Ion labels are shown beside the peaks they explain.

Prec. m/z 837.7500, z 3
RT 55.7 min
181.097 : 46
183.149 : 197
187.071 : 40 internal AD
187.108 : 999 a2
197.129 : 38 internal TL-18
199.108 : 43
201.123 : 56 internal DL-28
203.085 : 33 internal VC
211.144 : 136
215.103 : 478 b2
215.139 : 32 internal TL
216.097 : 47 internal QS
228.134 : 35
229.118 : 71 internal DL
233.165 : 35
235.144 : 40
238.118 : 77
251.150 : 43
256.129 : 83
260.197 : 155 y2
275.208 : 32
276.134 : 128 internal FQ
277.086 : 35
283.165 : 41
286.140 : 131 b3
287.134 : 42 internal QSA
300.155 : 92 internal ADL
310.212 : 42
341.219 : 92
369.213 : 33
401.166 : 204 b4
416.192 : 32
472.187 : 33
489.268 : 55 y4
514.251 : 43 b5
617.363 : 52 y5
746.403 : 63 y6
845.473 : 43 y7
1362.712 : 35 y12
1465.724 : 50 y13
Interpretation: DVADLFQSAVCSSETLVEKNDLK
Estimated confidence: 99%
Theoretical neutral mass: 2510.2210 Da
Precursor mass error: +2.8 ppm
Intensity explained: 73%
Backbone bonds with an ion: 11 of 22

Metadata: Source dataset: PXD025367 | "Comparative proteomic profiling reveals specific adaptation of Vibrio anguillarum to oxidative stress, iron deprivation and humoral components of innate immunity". Sample details: organism: Vibrio anguillarum. Digestion: trypsin. Recorded with HCD fragmentation (instrument: Q Exactive).